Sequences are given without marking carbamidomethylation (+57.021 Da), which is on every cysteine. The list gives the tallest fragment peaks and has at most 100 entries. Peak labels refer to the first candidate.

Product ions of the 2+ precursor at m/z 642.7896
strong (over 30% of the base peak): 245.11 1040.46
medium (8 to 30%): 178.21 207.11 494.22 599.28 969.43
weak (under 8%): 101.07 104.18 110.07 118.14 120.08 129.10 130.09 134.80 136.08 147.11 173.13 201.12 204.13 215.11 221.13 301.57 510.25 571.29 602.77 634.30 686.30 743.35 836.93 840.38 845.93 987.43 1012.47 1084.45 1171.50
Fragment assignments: 245.11 y2, 686.30 y7, 1084.45 y11, 1171.50 y12, 201.12 b2, 599.28 b6, 840.38 b9, 969.43 b10, 1040.46 b11, 173.13 a2, 1012.47 a11, 110.07 immonium H
Shortlist:
1) LSSSSHPGSEAPE (confidence 0.99)
Modified residues: none
Molecular formula: C52H81N15O23
Calculated monoisotopic mass: 1283.5630 Da
Backbone bonds with an ion: 6 of 12
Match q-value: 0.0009
Order taken from the database: S3-H6, P7-S9, P12-E13

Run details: Sample conditions: run type: standard; material: synthetic tryptic peptide pool. These are HCD spectra acquired on Orbitrap Fusion ETD. The peptides are synthetic standards.